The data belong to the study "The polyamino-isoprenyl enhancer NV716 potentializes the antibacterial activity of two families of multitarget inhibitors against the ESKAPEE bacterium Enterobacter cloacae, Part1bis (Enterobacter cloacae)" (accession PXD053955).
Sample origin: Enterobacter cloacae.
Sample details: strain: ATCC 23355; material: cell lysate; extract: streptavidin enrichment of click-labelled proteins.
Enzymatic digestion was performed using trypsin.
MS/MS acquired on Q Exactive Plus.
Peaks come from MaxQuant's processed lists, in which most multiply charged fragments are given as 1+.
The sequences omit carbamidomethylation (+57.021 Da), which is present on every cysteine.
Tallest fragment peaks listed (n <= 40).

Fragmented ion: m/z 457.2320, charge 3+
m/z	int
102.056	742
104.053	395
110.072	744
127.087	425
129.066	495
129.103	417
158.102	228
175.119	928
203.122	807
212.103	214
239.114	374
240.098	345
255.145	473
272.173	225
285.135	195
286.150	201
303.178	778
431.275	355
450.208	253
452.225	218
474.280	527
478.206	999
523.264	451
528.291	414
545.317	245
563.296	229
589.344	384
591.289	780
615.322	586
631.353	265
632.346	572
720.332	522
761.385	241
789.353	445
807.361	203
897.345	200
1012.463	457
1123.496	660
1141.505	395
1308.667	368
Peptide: EQTHLESAK[Carbamyl]QR [fairly confident]
Formula: C55H92N20O21
Monoisotopic mass: 1368.6746 Da
Matched intensity: 52%
Bond coverage: 6 of 10
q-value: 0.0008
Interpreted peaks: a1 at 102.056, imm H at 110.072, y1 at 175.119, TH internal at 239.114, b2-H2O at 240.098, y2-NH3 at 286.150, y2 at 303.178, y3 at 474.280, b4-H2O at 478.206, y4-NH3 at 528.291, y4 at 545.317, b5-H2O at 591.289, y5-NH3 at 615.322, y5 at 632.346, b6-H2O at 720.332, y6 at 761.385, b7-H2O at 807.361